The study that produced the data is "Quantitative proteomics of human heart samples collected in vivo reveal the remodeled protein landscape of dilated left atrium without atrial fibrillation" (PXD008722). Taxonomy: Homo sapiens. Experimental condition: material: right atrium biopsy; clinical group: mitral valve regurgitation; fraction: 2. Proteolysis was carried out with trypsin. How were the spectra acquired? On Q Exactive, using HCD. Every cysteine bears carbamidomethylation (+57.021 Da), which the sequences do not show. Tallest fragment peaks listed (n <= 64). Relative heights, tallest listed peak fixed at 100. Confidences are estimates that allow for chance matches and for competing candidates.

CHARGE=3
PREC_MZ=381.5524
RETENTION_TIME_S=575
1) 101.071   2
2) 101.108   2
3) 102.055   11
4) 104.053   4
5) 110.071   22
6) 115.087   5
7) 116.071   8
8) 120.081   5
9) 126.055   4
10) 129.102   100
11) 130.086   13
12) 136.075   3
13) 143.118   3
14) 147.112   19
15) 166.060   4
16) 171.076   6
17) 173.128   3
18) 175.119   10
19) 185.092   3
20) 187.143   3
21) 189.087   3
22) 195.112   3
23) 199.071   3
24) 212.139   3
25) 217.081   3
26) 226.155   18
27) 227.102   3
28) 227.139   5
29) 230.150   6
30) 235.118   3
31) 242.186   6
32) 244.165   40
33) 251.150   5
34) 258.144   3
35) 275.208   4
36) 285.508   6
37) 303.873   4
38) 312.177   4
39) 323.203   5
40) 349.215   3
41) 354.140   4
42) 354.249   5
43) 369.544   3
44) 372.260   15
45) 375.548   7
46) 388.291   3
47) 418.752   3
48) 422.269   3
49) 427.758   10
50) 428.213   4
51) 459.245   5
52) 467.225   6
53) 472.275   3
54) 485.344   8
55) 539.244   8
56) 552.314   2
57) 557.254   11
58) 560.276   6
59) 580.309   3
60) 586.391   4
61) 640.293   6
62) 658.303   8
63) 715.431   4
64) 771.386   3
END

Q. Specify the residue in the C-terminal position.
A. K = lysine.

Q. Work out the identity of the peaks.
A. 147.112 -> y1, 244.165 -> y2, 372.260 -> y3, 485.344 -> y4, 586.391 -> y5, 715.431 -> y6, 422.269 -> y7(2+), 199.071 -> b2, 428.213 -> b4, 557.254 -> b5, 658.303 -> b6, 771.386 -> b7, 129.102 -> y1-H2O, 130.086 -> y1-NH3, 226.155 -> y2-H2O, 227.139 -> y2-NH3, 354.249 -> y3-H2O, 349.215 -> y6-H2O(2+), 539.244 -> b5-H2O, 640.293 -> b6-H2O, 171.076 -> a2, 375.548 -> precursor-H2O(3+), 472.275 -> int KETL, 101.071 -> immonium Q, 101.108 -> immonium K, 102.055 -> immonium E

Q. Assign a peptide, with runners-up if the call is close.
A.
  [Gln->pyro-Glu]-QSTKETLKPK - 0.99

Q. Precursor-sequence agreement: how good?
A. The computed m/z is 381.5520; the error is therefore +0.9 ppm.

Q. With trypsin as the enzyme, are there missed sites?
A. 1, namely after K4.

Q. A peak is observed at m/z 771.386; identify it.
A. The peak at m/z 771.386 belongs to b7, i.e. the first 7 residues (QSTKETL), charge 1+.

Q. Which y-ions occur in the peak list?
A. y1, y2, y3, y4, y5, y6 and y7.